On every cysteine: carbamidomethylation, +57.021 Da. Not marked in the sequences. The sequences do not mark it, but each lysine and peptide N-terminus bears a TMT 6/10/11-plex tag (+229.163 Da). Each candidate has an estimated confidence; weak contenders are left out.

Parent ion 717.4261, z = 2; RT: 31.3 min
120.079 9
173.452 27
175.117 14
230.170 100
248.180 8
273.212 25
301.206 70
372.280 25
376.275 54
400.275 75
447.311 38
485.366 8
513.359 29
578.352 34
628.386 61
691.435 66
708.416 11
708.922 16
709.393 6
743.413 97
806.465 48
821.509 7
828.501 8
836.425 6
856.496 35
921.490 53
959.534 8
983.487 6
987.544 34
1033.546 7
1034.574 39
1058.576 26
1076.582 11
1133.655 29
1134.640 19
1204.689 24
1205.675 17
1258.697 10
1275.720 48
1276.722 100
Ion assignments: y1 = 376.275 | y2 = 447.311 | y3 = 578.352 | y4 = 691.435 | y5 = 806.465 | y6 = 921.490 | y7 = 1034.574 | b1 = 301.206 | b2 = 400.275 | b3 = 513.359 | b4 = 628.386 | b5 = 743.413 | b6 = 856.496 | b7 = 987.544 | b8 = 1058.576 | a1 = 273.212 | a2 = 372.280 | a3 = 485.366 | a6 = 828.501 | precursor-H2O++ = 708.416 | tag ion = 230.170 | precursor-H2O++ isotope = 708.922
Candidate sequences:
1. AVIDDLMAK - 0.99
Calculated mass: 1432.8365 Da
Precursor mass error: +0.8 ppm
Explained intensity: 73%
Measured neutral mass: 1432.838 Da
Order not fixed by the main ion series: none

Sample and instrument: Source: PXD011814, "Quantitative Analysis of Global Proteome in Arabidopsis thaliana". Species of origin: Arabidopsis thaliana. The sample: material: seedling. The digesting enzyme was trypsin. Spectra from Q Exactive, fragmentation method HCD.